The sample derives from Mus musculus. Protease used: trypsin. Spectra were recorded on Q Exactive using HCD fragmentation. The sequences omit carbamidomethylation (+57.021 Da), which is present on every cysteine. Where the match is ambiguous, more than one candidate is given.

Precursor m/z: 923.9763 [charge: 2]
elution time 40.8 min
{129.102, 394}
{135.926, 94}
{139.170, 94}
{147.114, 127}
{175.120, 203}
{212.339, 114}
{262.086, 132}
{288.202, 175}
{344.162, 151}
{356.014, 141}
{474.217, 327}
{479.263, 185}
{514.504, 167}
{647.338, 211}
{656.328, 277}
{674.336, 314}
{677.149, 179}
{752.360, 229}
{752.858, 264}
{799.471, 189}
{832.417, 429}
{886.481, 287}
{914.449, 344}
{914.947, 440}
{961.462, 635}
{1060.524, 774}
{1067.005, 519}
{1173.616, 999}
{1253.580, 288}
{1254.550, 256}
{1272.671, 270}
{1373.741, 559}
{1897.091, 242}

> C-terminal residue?
Arginine (R)

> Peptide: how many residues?
It has 16 residues.

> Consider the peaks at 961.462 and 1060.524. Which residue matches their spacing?
That is a gap of 99.062, so it matches valine (V) (residue mass 99.068).

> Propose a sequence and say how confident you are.
- SEKETVIVEGQTEEIR (99%)

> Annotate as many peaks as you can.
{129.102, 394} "none"
{135.926, 94} "none"
{139.170, 94} "none"
{147.114, 127} "none"
{175.120, 203} "y1"
{212.339, 114} "none"
{262.086, 132} "none"
{288.202, 175} "y2"
{344.162, 151} "none"
{356.014, 141} "none"
{474.217, 327} "b4"
{479.263, 185} "none"
{514.504, 167} "none"
{647.338, 211} "y5"
{656.328, 277} "b6-H2O"
{674.336, 314} "b6"
{677.149, 179} "none"
{752.360, 229} "none"
{752.858, 264} "none"
{799.471, 189} "none"
{832.417, 429} "y7"
{886.481, 287} "b8"
{914.449, 344} "none"
{914.947, 440} "none"
{961.462, 635} "y8"
{1060.524, 774} "y9"
{1067.005, 519} "none"
{1173.616, 999} "y10"
{1253.580, 288} "none"
{1254.550, 256} "none"
{1272.671, 270} "y11"
{1373.741, 559} "y12"
{1897.091, 242} "none"

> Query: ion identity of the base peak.
What appears at m/z 1173.616 is y10, namely the last 10 residues (IVEGQTEEIR), charge 1+.

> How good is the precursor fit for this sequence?
Since the calculated m/z is 923.9733, the error works out to +3.3 ppm.

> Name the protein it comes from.
Neurofilament heavy polypeptide (Nefh, P19246), residues 448 to 463.

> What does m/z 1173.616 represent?
m/z 1173.616 is identified as y10, representing the last 10 residues (IVEGQTEEIR), charge 1+.